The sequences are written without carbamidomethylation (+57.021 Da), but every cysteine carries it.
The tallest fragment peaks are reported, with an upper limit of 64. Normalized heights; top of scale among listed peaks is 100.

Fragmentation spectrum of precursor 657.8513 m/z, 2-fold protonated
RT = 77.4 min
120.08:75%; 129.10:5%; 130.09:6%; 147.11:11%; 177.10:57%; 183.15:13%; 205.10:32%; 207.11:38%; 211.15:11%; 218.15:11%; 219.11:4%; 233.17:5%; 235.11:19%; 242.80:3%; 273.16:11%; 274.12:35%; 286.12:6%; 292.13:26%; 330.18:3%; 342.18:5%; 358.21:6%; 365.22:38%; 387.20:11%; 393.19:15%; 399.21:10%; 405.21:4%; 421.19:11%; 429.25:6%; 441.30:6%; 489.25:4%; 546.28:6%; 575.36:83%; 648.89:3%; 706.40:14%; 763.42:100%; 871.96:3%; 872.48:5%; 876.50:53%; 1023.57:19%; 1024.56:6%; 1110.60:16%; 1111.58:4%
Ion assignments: 147.11 y1 +K, 218.15 y2 +A, 365.22 y3 +F, 575.36 y5 +PI, 706.40 y6 +M, 763.42 y7 +G, 876.50 y8 +L, 1023.57 y9 +F, 1110.60 y10 +S, 205.10 b2 +GF, 292.13 b3 +S, 129.10 y1-H2O, 130.09 y1-NH3, 274.12 b3-H2O, 421.19 b4-H2O, 177.10 a2, 183.15 internal PI-CO, 207.11 internal FS-CO, 211.15 internal PI, 219.11 internal FA, 235.11 internal FS, 286.12 internal GMP, 358.21 internal PIF, 399.21 internal LGMP, 405.21 internal SFLG, 429.25 internal PIFA, 489.25 internal MPIF, 120.08 immonium F
Peptide candidates:
1) GFSFLGMPIFAK (very high, 99%)
Explained intensity: 89%; Measured neutral mass: 1313.688 Da; Stretches of unproven order: G1-F2, P8-I9

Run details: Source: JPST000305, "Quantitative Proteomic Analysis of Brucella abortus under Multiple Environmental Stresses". The sample analysed here came from Brucella abortus. Recorded for this sample: strain: 104-M; material: cells. The peptides result from digestion with trypsin. Instrument = Q Exactive.